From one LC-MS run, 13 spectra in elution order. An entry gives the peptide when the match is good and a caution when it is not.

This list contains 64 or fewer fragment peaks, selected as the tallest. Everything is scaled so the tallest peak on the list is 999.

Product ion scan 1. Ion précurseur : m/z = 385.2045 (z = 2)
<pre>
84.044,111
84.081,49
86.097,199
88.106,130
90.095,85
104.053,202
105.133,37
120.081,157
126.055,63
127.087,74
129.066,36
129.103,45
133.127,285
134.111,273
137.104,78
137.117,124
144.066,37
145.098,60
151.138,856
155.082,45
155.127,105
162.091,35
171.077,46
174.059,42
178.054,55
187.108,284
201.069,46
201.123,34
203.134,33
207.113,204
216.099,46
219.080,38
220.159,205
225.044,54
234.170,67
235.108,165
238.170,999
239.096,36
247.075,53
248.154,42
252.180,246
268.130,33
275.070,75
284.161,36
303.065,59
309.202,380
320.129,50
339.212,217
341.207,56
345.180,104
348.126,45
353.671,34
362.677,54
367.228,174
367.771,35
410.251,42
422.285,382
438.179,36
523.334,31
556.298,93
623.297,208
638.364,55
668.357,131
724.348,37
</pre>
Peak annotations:
* 155.13 = y1+ +K(+8)
* 339.21 = y3+ +PS
* 410.25 = y4+ +A
* 523.33 = y5+ +L
* 638.36 = y6+ +D
* 247.08 = b2+ +MD
* 137.12 = y1-H2O+
* 219.08 = a2+
* 86.10 = imm(L/I)
* 104.05 = imm(M)
Candidate sequences:
- MDLAPSK(+8): more likely than not, 75%
- MDLASPK(+8): less likely, 5%
- something else: less likely, 20%
These differ by one swap of neighbours.

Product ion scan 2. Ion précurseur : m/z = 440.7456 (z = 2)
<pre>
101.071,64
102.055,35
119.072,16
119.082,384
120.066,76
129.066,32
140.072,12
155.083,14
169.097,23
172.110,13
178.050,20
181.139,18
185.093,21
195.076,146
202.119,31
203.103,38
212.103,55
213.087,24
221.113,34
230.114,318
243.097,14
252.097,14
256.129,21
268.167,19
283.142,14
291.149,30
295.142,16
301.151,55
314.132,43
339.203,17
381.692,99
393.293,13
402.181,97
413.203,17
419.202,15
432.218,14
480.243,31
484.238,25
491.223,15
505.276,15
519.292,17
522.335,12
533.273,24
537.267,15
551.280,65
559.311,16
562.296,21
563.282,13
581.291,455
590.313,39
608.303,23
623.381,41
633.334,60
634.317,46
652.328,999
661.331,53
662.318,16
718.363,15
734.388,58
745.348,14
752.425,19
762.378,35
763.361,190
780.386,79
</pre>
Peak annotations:
* 181.14 = y1+ +R(+6)
* 393.29 = y3+ +LV
* 522.34 = y4+ +E
* 623.38 = y5+ +T
* 752.43 = y6+ +E
* 129.07 = b2+ +GA
* 101.07 = a2+
* 230.11 = a3+
* 102.06 = imm(E)
Candidate sequences:
- GAETELVR(+6): more likely than not, 70%
- something else: less likely, 30%

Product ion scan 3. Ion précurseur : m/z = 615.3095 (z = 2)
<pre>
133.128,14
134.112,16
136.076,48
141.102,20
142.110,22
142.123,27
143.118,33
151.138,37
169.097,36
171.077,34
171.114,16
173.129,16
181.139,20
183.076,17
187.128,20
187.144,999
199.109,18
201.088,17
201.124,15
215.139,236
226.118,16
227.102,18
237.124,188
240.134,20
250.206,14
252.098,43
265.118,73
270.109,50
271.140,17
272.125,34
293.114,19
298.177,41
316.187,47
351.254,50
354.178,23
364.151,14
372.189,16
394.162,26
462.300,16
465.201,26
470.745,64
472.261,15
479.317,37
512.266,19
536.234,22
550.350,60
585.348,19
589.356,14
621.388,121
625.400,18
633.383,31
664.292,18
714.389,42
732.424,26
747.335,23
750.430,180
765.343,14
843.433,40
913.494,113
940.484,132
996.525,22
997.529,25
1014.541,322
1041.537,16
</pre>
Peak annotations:
* 181.14 = y1+ +R(+6)
* 472.26 = y3+ +YQ
* 585.35 = y4+ +L
* 714.39 = y5+ +E
* 843.43 = y6+ +E
* 940.48 = y7+ +P
* 470.75 = y7++
* 1041.54 = y8+ +T
* 512.27 = y8-H2O++
* 171.08 = b2-H2O+
* 272.13 = b3-H2O+
* 136.08 = imm(Y)
Candidate sequences:
- STTPEELYQR(+6): highly likely, 90%
Elemental formula: C46[13C]6H82N14O20
Precursor error: +1.1 ppm
Share of listed intensity explained: 13%
Protein: NBAS subunit of NRZ tethering complex (NBAS, A2RRP1)
Position in protein: 523-532
Taxon: Homo sapiens

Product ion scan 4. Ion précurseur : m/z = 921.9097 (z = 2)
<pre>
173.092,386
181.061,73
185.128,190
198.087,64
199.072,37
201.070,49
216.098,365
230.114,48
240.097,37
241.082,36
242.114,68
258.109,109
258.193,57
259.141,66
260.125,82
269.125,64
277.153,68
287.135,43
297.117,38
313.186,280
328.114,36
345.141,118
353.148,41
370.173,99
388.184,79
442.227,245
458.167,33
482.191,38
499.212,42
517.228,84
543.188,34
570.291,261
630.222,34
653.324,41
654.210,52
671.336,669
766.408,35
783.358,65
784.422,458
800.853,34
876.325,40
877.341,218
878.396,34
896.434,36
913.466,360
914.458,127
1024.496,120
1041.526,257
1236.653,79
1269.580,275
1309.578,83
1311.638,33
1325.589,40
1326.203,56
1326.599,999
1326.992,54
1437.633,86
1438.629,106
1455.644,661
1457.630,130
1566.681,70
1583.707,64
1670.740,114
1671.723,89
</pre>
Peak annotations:
* 185.13 = y1+ +R[+10.0083]
* 313.19 = y2+ +Q
* 442.23 = y3+ +E
* 570.29 = y4+ +Q
* 671.34 = y5+ +T
* 784.42 = y6+ +L
* 913.47 = y7+ +E
* 1041.53 = y8+ +Q
* 1269.58 = y9+ +C[+125.0477]
* 1326.60 = y10+ +G
* 1455.64 = y11+ +E
* 1583.71 = y12+ +Q
* 1670.74 = y13+ +S
* 173.09 = b2+ +TA
* 260.13 = b3+ +S
* 388.18 = b4+ +Q
* 517.23 = b5+ +E
* 653.32 = y5-H2O+
* 766.41 = y6-H2O+
* 896.43 = y7-NH3+
* 1024.50 = y8-NH3+
* 1309.58 = y10-NH3+
* 1437.63 = y11-H2O+
* 1438.63 = y11-NH3+
* 1566.68 = y12-NH3+
* 783.36 = y12-H2O++
* 242.11 = b3-H2O+
* 370.17 = b4-H2O+
* 499.21 = b5-H2O+
* 198.09 = int. SQ-H2O
* 216.10 = int. SQ
* 230.11 = int. TQ
* 240.10 = int. QE-H2O
* 258.11 = int. QE
* 269.13 = int. ASQ-H2O
* 287.14 = int. ASQ
* 345.14 = int. SQE
* 543.19 = int. QEGC[+125.0477]
Candidate sequences:
- TASQEGC[+125.0477]QELTQEQR[+10.0083]: highly likely, 90%
Protein: Peroxisomal ATPase PEX1 (PEX1, O43933)
Position in protein: 1179-1193
Taxon: Homo sapiens

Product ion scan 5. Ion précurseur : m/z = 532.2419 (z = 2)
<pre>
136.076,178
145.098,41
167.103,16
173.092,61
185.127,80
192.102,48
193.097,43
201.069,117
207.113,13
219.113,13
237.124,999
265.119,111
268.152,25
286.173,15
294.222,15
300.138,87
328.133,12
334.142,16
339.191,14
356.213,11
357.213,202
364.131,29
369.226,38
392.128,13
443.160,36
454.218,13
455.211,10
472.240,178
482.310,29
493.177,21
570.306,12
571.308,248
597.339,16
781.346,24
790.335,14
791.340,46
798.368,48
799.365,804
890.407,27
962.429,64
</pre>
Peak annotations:
* 185.13 = y1+ +R[+10.0083]
* 286.17 = y2+ +T
* 357.21 = y3+ +A
* 472.24 = y4+ +D
* 571.31 = y5+ +V
* 799.37 = y6+ +C[+125.0477]
* 962.43 = y7+ +Y
* 265.12 = b2+ +TY
* 493.18 = b3+ +C[+125.0477]
* 455.21 = y4-NH3+
* 237.12 = a2+
* 145.10 = int. AT-CO
* 173.09 = int. AT
* 300.14 = int. C[+125.0477]V-CO
* 328.13 = int. C[+125.0477]V
* 364.13 = int. YC[+125.0477]-CO
* 392.13 = int. YC[+125.0477]
* 443.16 = int. C[+125.0477]VD
* 136.08 = imm(Y)
Candidate sequences:
- TYC[+125.0477]VDATR[+10.0083]: highly likely, 90%
Protein: N-lysine methyltransferase KMT5A (KMT5A, Q9NQR1)
Position in protein: 322-329
Taxon: Homo sapiens

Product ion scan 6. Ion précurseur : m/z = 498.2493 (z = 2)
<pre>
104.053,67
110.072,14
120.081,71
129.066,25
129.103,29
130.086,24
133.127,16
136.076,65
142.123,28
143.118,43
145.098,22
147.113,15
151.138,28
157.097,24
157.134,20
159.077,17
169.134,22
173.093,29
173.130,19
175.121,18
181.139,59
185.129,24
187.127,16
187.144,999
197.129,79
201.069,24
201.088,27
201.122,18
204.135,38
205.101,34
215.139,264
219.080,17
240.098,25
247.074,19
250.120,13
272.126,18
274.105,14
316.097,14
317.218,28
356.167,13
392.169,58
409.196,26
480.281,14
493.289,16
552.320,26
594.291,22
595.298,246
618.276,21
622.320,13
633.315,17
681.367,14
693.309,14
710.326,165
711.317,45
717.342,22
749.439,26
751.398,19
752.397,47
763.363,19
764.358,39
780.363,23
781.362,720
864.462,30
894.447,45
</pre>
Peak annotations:
* 181.14 = y1+ +R[+6.0201]
* 409.20 = y2+ +C[+125.0477]
* 595.30 = y4+ +SV
* 710.33 = y5+ +D
* 781.36 = y6+ +A
* 894.45 = y7+ +L
* 215.14 = b2+ +TL
* 392.17 = y2-NH3+
* 197.13 = b2-H2O+
* 187.14 = a2+
* 157.13 = int. LA-CO
* 185.13 = int. LA
* 274.11 = int. ADS
Candidate sequences:
- TLADSVC[+125.0477]R[+6.0201]: highly likely, 90%
Protein: Protein Jade-1 (JADE1, Q6IE81)
Position in protein: 133-140
Taxon: Homo sapiens

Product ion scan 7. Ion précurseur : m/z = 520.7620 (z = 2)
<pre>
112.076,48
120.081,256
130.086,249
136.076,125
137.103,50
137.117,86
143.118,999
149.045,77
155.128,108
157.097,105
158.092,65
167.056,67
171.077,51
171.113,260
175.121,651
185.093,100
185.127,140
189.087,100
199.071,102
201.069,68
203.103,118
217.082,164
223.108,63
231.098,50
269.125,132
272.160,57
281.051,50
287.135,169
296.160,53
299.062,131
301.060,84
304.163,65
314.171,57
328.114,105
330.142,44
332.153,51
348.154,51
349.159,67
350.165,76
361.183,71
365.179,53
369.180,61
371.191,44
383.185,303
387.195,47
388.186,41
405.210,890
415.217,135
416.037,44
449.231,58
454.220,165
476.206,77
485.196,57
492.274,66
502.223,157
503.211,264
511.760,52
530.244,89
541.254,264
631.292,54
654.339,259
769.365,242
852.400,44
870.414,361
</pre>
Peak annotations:
* 155.13 = y1+ +K[+8.0142]
* 383.19 = y2+ +C[+125.0477]
* 454.22 = y3+ +A
* 541.25 = y4+ +S
* 654.34 = y5+ +L
* 769.37 = y6+ +D
* 870.41 = y7+ +T
* 171.11 = b2+ +GL
* 272.16 = b3+ +T
* 137.12 = y1-H2O+
* 852.40 = y7-H2O+
* 369.18 = b4-H2O+
* 143.12 = a2+
* 511.76 = parent-H2O++
Candidate sequences:
- GLTDLSAC[+125.0477]K[+8.0142]: highly likely, 90%
Protein: Nucleolar protein 56 (NOP56, O00567)
Position in protein: 135-143
Taxon: Homo sapiens

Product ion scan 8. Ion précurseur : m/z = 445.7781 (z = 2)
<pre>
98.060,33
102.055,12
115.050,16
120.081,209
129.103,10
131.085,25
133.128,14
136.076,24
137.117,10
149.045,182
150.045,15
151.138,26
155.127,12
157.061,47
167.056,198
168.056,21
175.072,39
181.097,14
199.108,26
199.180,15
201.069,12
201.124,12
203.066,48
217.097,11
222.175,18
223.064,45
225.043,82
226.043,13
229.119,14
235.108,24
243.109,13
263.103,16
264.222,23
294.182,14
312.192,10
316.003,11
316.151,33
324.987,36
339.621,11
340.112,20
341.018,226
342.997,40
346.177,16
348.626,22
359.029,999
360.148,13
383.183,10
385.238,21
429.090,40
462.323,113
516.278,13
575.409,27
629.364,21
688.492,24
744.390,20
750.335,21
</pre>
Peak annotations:
* 151.14 = y1+ +K(+4)
* 264.22 = y2+ +I
* 462.32 = y4+ +PT
* 575.41 = y5+ +I
* 688.49 = y6+ +L
* 203.07 = b2+ +SD
* 316.15 = b3+ +L
* 133.13 = y1-H2O+
* 175.07 = a2+
Candidate sequences:
- SDLIPTIK(+4): more likely than not, 70%
- something else: less likely, 30%

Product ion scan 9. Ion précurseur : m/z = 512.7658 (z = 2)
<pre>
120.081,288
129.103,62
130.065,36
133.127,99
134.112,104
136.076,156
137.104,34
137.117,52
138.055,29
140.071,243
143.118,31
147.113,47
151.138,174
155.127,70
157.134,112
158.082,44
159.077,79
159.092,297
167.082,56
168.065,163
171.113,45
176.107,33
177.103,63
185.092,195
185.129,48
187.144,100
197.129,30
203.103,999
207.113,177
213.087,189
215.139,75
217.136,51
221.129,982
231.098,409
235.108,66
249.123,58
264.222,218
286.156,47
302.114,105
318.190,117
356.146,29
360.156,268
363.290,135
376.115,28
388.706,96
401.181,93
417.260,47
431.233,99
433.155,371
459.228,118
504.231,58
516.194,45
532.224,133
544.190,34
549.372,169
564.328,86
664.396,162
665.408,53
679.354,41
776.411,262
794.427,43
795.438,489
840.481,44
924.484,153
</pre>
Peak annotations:
* 155.13 = y1+ +K(+8)
* 318.19 = y2+ +Y
* 417.26 = y3+ +V
* 564.33 = y4+ +F
* 679.35 = y5+ +D
* 776.41 = y6+ +P
* 388.71 = y6++
* 249.12 = b2+ +TF
* 137.12 = y1-H2O+
* 221.13 = a2+
* 360.16 = int. FPD
* 459.23 = int. PDFV
* 120.08 = imm(F)
* 136.08 = imm(Y)
Candidate sequences:
- TFPDFVYK(+8): highly likely, 90%
Elemental formula: C45[13C]6H69N7[15N]2O13
Precursor error: +1.3 ppm
Share of listed intensity explained: 29%
Protein: Dihydropyrimidinase-related protein 4 (DPYSL4, O14531)
Position in protein: 473-480
Taxon: Homo sapiens

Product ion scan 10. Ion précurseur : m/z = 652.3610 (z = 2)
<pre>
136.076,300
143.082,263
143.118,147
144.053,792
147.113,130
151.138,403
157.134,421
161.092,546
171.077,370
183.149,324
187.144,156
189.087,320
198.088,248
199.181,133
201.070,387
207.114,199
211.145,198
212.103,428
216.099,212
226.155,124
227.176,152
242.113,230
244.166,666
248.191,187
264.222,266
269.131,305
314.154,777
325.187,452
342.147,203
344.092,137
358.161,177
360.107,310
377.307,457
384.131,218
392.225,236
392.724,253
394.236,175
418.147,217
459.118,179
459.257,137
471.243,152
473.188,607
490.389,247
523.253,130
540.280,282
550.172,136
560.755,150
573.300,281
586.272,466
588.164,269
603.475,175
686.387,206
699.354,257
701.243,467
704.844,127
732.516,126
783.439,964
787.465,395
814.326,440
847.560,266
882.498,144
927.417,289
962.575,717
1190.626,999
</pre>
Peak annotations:
* 151.14 = y1+ +K[+4.0251]
* 264.22 = y2+ +I
* 377.31 = y3+ +L
* 490.39 = y4+ +I
* 603.48 = y5+ +L
* 732.52 = y6+ +E
* 847.56 = y7+ +D
* 962.58 = y8+ +D
* 1190.63 = y9+ +C[+125.0477]
* 342.15 = b2+ +IC[+125.0477]
* 701.24 = b5+ +DDE
* 814.33 = b6+ +L
* 927.42 = b7+ +I
* 314.15 = a2+
* 358.16 = int. DEL
* 360.11 = int. DDE
* 459.12 = int. C[+125.0477]DD
* 471.24 = int. DELI
* 473.19 = int. DDEL
* 588.16 = int. C[+125.0477]DDE
Candidate sequences:
- IC[+125.0477]DDELILIK[+4.0251]: highly likely, 90%
Protein: T-complex protein 1 subunit alpha (TCP1, P17987)
Position in protein: 356-365
Taxon: Homo sapiens

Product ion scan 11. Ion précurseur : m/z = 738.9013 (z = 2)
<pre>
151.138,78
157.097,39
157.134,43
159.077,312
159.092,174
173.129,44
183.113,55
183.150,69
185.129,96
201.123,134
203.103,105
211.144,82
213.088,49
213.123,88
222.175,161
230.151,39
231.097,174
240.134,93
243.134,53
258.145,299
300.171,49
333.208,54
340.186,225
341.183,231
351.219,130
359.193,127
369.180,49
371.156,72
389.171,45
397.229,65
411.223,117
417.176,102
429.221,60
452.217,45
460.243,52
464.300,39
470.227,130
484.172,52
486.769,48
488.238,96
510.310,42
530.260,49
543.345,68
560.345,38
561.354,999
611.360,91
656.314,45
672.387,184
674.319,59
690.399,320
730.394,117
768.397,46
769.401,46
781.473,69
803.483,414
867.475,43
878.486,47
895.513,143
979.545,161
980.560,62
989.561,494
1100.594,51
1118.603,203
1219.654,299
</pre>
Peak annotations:
* 151.14 = y1+ +K(+4)
* 222.18 = y2+ +A
* 351.22 = y3+ +E
* 464.30 = y4+ +L
* 561.35 = y5+ +P
* 690.40 = y6+ +E
* 803.48 = y7+ +L
* 989.56 = y8+ +W
* 1118.60 = y9+ +E
* 1219.65 = y10+ +T
* 159.08 = b2+ +TG
* 258.15 = b3+ +V
* 359.19 = b4+ +T
* 488.24 = b5+ +E
* 674.32 = b6+ +W
* 333.21 = y3-H2O+
* 543.35 = y5-H2O+
* 672.39 = y6-H2O+
* 486.77 = y8-NH3++
* 1100.59 = y9-H2O+
* 240.13 = b3-H2O+
* 341.18 = b4-H2O+
* 470.23 = b5-H2O+
* 230.15 = a3+
* 460.24 = a5+
* 730.39 = parent-NH3++
* 157.10 = int. GV
* 173.13 = int. VT-CO
* 183.11 = int. VT-H2O
* 183.15 = int. PL-CO
* 201.12 = int. VT
* 203.10 = int. TE-CO
* 211.14 = int. PL
* 213.09 = int. TE-H2O
* 231.10 = int. TE
* 243.13 = int. LE
* 300.17 = int. WL
* 340.19 = int. LEP
* 411.22 = int. PLEA
* 417.18 = int. TEW
* 530.26 = int. TEWL
* 159.09 = imm(W)
Candidate sequences:
- TGVTEWLEPLEAK(+4): almost certain, 99%
Elemental formula: C67H101[2H]4N15O22
Precursor error: +4.8 ppm
Share of listed intensity explained: 82%
Protein: Protein zwilch homolog (ZWILCH, Q9H900)
Position in protein: 281-293
Taxon: Homo sapiens

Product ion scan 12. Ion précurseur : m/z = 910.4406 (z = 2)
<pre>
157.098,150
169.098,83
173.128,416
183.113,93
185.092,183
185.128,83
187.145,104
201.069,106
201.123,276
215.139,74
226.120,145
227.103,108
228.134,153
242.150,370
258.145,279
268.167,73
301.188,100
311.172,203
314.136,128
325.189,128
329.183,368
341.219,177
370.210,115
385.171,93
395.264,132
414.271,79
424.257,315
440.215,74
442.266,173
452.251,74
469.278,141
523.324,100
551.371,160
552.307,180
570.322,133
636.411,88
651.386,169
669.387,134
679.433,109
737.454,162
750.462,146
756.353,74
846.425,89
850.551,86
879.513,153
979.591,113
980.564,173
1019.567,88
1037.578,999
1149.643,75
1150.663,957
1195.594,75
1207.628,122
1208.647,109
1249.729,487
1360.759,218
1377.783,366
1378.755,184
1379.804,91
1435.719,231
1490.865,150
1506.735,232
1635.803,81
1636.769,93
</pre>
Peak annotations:
* 185.13 = y1+ +R[+10.0083]
* 395.26 = y3+ +PL
* 523.32 = y4+ +Q
* 636.41 = y5+ +L
* 737.45 = y6+ +T
* 850.55 = y7+ +L
* 979.59 = y8+ +E
* 1207.63 = y9+ +C[+125.0477]
* 1435.72 = y10+ +C[+125.0477]
* 1506.74 = y11+ +A
* 1635.80 = y12+ +E
* 185.09 = b2+ +SP
* 314.14 = b3+ +E
* 385.17 = b4+ +A
* 157.10 = a2+
Candidate sequences:
- SPEAC[+125.0477]C[+125.0477]ELTLQPLR[+10.0083]: highly likely, 90%
Protein: Uroporphyrinogen decarboxylase (UROD, P06132)
Position in protein: 61-74
Taxon: Homo sapiens

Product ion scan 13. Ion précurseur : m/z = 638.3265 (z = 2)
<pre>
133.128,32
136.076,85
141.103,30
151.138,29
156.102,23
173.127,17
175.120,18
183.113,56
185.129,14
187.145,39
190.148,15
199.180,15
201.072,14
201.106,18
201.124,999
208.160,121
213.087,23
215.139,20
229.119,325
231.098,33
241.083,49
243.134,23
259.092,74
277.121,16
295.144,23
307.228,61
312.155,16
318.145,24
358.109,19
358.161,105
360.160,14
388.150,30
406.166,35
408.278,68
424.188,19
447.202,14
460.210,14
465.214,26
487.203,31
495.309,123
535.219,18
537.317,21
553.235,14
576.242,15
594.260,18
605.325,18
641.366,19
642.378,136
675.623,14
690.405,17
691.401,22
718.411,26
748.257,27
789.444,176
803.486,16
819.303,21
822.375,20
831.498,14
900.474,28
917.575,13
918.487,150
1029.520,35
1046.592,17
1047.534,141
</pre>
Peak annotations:
* 151.14 = y1+ +K(+4)
* 208.16 = y2+ +G
* 307.23 = y3+ +V
* 408.28 = y4+ +T
* 495.31 = y5+ +S
* 642.38 = y6+ +F
* 789.44 = y7+ +F
* 918.49 = y8+ +E
* 1047.53 = y9+ +E
* 229.12 = b2+ +DL
* 358.16 = b3+ +E
* 487.20 = b4+ +E
* 133.13 = y1-H2O+
* 190.15 = y2-H2O+
* 900.47 = y8-H2O+
* 1029.52 = y9-H2O+
* 201.12 = a2+
* 215.14 = int. LE-CO
* 231.10 = int. EE-CO
* 241.08 = int. EE-H2O
* 243.13 = int. LE
* 259.09 = int. EE
* 295.14 = int. FF
* 424.19 = int. EFF
Candidate sequences:
- DLEEFFSTVGK(+4): almost certain, 99%
Elemental formula: C58H82[2H]4N12O20
Precursor error: +4.1 ppm
Share of listed intensity explained: 76%
Protein: RNA-binding protein 39 (RBM39, Q14498)
Position in protein: 168-178
Taxon: Homo sapiens

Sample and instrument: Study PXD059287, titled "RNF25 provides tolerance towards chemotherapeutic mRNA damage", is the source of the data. Sample from Homo sapiens. Sample details: strain: HAP1; material: cells; dose: 5 µM; time: 4 hours; extract: diGly (ubiquitin remnant) peptide enrichment. The protein sample was treated with trypsin for digestion. Instrument used: Q Exactive Plus. Fragmentation used: HCD.